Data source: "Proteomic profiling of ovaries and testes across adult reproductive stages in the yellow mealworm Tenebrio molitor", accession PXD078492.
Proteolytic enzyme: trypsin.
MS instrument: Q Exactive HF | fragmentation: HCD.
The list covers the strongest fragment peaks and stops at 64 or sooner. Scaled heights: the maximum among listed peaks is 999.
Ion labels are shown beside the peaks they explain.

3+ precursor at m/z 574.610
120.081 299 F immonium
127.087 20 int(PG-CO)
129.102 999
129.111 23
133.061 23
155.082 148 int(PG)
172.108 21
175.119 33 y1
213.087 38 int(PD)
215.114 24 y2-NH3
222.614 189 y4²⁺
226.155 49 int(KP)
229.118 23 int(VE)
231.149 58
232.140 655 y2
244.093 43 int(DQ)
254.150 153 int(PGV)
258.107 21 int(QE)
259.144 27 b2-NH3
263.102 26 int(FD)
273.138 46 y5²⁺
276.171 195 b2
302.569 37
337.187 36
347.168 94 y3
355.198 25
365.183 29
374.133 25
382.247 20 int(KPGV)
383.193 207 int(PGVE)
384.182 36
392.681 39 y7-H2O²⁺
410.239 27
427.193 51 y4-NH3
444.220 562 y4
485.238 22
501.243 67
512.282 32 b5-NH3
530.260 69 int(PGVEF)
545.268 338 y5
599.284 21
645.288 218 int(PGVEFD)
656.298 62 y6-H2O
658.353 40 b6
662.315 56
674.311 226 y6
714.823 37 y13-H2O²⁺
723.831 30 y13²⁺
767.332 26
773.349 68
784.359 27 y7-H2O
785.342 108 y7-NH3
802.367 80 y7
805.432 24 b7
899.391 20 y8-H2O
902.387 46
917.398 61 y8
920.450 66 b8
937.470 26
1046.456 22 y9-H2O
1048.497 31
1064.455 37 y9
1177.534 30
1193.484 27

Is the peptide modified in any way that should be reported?
No, nothing to report.

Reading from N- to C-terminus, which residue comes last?
Arginine, R.

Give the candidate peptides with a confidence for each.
{"FKPGVEFDQETPDGR": "98%"}

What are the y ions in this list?
y1, y2, y3, y4, y5, y6, y7, y8, y9 and y13.